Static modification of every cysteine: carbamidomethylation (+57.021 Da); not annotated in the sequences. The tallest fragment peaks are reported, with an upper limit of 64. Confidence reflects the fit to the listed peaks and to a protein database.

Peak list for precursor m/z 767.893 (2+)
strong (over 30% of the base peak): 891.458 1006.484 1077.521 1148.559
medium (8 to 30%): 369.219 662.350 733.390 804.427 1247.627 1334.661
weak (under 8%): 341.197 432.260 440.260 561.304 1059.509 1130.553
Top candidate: SLSVAADSAATESLGR, 0.99
Chemical formula: C62H107N19O26
Share of listed intensity explained: 98%
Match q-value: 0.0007
Organism: Arabidopsis thaliana
Precursor neutral mass: 1533.771 Da
Stretches of unproven order: S1-L2, S13-R16
Matched peaks: b4-H2O (369.219), y4 (432.260), y5 (561.304), y6 (662.350), y7 (733.390), y8 (804.427), y9 (891.458), y10 (1006.484), y11-H2O (1059.509), y11 (1077.521), y12-H2O (1130.553), y12 (1148.559), y13 (1247.627), y14 (1334.661)

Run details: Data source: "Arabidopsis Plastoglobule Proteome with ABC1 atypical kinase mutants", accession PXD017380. Sample from Arabidopsis thaliana. Conditions of this sample: strain: Col-0; time: 2.5 weeks growth; medium: soil, 16 hour photoperiod. For digestion, trypsin was used. Source instrument: Q Exactive.